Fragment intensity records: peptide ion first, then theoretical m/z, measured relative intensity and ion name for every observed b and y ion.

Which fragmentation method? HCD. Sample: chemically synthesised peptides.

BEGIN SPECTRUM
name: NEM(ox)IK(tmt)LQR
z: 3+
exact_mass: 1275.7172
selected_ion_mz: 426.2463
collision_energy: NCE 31
  (175.119, 36%) "y1"
  (208.634, 2%) "y3^2+"
  (244.093, 14%) "b2"
  (303.178, 19%) "y2"
  (387.263, 90%) "y4^2+"
  (391.128, 9%) "b3"
  (416.262, 38%) "y3"
  (431.239, 2%) "b5^2+"
  (443.805, 100%) "y5^2+"
  (517.323, 56%) "y6^2+"
  (581.844, 17%) "y7^2+"
END SPECTRUM

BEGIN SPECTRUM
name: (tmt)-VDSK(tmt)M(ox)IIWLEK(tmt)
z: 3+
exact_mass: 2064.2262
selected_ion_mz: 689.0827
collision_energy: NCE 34
  (329.239, 27%) "b1"
  (376.276, 100%) "y1"
  (444.266, 60%) "b2"
  (505.318, 63%) "y2"
  (518.299, 27%) "b5^2+"
  (574.841, 63%) "b6^2+"
  (618.402, 80%) "y3"
  (631.383, 93%) "b7^2+"
  (724.423, 36%) "b8^2+"
  (780.965, 18%) "b9^2+"
  (804.482, 79%) "y4"
  (811.491, 43%) "y9^2+"
  (845.486, 16%) "b10^2+"
  (869.005, 15%) "y10^2+"
  (917.566, 31%) "y5"
END SPECTRUM

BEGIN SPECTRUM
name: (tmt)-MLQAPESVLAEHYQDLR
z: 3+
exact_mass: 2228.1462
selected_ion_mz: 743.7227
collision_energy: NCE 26
  (175.119, 7%) "y1"
  (288.203, 100%) "y2"
  (361.211, 3%) "b1"
  (403.230, 3%) "y3"
  (416.209, 10%) "y6^2+"
  (474.295, 3%) "b2"
  (480.730, 3%) "y7^2+"
  (516.249, 8%) "y8^2+"
  (531.289, 6%) "y4"
  (572.791, 10%) "y9^2+"
  (602.353, 12%) "b3"
  (622.325, 2%) "y10^2+"
  (665.841, 5%) "y11^2+"
  (673.390, 35%) "b4"
  (694.352, 14%) "y5"
  (768.408, 11%) "b12^2+"
  (778.889, 7%) "y13^2+"
  (814.407, 3%) "y14^2+"
  (831.411, 18%) "y6"
  (849.940, 6%) "b13^2+"
  (899.486, 6%) "b6"
  (913.969, 4%) "b14^2+"
  (960.453, 17%) "y7"
  (971.483, 81%) "b15^2+"
  (986.518, 8%) "b7"
  (1028.025, 2%) "b16^2+"
  (1031.490, 23%) "y8"
  (1085.586, 11%) "b8"
  (1144.575, 14%) "y9"
  (1198.670, 4%) "b9"
  (1243.643, 2%) "y10"
  (1269.707, 2%) "b10"
  (1330.675, 2%) "y11"
  (1398.750, 6%) "b11"
  (1556.770, 1%) "y13"
END SPECTRUM

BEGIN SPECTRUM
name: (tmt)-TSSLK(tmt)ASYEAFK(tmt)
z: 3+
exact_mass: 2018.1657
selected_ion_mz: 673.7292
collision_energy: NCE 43
  (331.218, 37%) "b1"
  (376.276, 100%) "y1"
  (418.250, 17%) "b2"
  (488.316, 28%) "b5^2+"
  (505.282, 33%) "b3"
  (523.344, 27%) "y2"
  (523.834, 9%) "b6^2+"
  (567.350, 16%) "b7^2+"
  (594.381, 35%) "y3"
  (618.366, 19%) "b4"
  (648.882, 6%) "b8^2+"
  (701.411, 9%) "y8^2+"
  (713.403, 31%) "b9^2+"
  (723.424, 20%) "y4"
  (748.922, 9%) "b10^2+"
  (757.953, 4%) "y9^2+"
  (801.469, 4%) "y10^2+"
  (886.487, 11%) "y5"
  (973.519, 17%) "y6"
  (975.624, 4%) "b5"
  (1044.556, 14%) "y7"
  (1046.661, 4%) "b6"
END SPECTRUM

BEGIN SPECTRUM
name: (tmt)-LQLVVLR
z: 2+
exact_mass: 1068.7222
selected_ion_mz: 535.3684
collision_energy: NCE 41
  (175.119, 100%) "y1"
  (288.203, 10%) "y2"
  (343.254, 28%) "b1"
  (387.271, 8%) "y3"
  (471.313, 62%) "b2"
  (486.340, 9%) "y4"
  (584.397, 93%) "b3"
  (599.424, 12%) "y5"
  (683.465, 84%) "b4"
  (727.482, 22%) "y6"
  (782.534, 36%) "b5"
END SPECTRUM